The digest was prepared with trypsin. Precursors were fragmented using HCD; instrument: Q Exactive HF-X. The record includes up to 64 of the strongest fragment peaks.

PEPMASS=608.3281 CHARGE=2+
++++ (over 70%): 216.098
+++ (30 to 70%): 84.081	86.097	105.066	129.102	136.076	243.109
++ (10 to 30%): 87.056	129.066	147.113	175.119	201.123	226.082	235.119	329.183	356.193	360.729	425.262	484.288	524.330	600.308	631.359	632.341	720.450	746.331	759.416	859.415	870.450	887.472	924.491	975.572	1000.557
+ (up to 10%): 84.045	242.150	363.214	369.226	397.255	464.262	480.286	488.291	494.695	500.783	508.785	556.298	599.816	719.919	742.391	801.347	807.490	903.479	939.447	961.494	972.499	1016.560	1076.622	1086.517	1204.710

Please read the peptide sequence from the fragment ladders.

The precursor ion (m/z 608.3281, charge 2+) has a neutral mass of 1214.642 Da.

y ions, from the C-terminus, starting at water plus a proton (19.018):
y1 147.113: +128.095 = K
y3 397.255: +250.142 = a gap that may be H + L/I (this step gives no order)
y4 484.288: +87.033 = S
y5 631.359: +147.071 = F
y6 759.416: +128.057 = Q
y7 887.472: +128.056 = Q
y8 1000.557: +113.085 = L/I
Last y ion to MH+: 215.09 = a gap that may be N + T, or Q + S (this step gives no order)

b series read N-terminus first; origin at a proton (1.007):
b2 216.098: +215.091 = a gap that may be N + T, or Q + S (this step gives no order)
b3 329.183: +113.085 = L/I

From these steps alone: <215.091>LQQFS<250.142>K. L = Leu or Ile.

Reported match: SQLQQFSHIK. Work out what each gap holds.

215.091 = SQ (calculated 215.091)
250.142 = HI (calculated 250.143)
Its calculated mass is 1214.641 Da, and the precursor gives 1214.642.

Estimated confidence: very strong, 99%
Fragment ions: 147.113 -> y1, 397.255 -> y3, 484.288 -> y4, 631.359 -> y5, 759.416 -> y6, 887.472 -> y7, 1000.557 -> y8, 500.783 -> y8++, 216.098 -> b2, 329.183 -> b3, 129.102 -> y1-H2O, 742.391 -> y6-NH3, 870.450 -> y7-NH3, 556.298 -> y9-NH3++, 599.816 -> prec-NH3++, 84.045 -> Q-NH3 immonium, 84.081 -> K-NH3 immonium, 86.097 -> L/I immonium